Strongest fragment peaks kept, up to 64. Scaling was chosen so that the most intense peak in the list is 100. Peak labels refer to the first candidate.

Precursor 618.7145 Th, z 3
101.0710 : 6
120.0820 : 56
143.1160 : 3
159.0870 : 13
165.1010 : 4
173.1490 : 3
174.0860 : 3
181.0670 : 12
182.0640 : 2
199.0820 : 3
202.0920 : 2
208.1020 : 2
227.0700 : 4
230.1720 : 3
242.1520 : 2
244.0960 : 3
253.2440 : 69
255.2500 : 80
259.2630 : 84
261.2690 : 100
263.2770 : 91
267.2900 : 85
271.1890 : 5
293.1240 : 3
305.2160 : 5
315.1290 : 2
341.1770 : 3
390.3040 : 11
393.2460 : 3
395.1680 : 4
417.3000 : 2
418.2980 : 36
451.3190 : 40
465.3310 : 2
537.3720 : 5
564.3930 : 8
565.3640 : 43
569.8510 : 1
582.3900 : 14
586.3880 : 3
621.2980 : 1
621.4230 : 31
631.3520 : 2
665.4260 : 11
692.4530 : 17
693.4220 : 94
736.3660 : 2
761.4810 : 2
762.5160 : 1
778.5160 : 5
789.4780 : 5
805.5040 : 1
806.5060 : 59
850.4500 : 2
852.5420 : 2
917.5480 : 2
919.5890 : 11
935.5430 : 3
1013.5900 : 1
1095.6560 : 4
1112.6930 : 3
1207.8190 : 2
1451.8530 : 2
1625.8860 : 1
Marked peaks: y1 +K(tmtpro) = 451.3190, y3 +GI = 621.4230, y4 +A = 692.4530, y6 +QD = 935.5430, b1 +(tmtpro)-I = 418.2980, b2 +F = 565.3640, b3 +Q = 693.4220, b4 +L = 806.5060, b5 +L = 919.5890, b4-NH3 = 789.4780, a1 = 390.3040, a2 = 537.3720, a3 = 665.4260, a4 = 778.5160, internal-QDA = 315.1290, Imm-Q = 101.0710, Imm-F = 120.0820
Best match: (tmtpro)-IFQLLQDAGIK(tmtpro)
Chance of being right: 99%
Mods: a TMTpro tag on the N-terminus and a TMTpro tag on K11; Elemental formula: C74[13C]14H146N16[15N]4O22; Mass error: -3.0 ppm; Explained intensity: 40%; Observed mass: 1853.122 Da; Peptide ends: one end was not made by the enzyme; Order taken from the database: Q6-D7, G9-I10

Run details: Derived from Cricetulus griseus. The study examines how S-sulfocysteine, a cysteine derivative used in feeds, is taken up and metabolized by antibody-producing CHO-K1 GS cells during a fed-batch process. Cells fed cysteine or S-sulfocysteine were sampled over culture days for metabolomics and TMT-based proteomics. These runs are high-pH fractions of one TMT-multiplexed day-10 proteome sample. Recorded for this sample: run type: fraction series; strain: CHO-K1 GS; material: cells; extract: tryptic peptides, high pH reversed-phase fraction; fraction: fraction 4. Protease used: trypsin. Run on timsTOF Pro.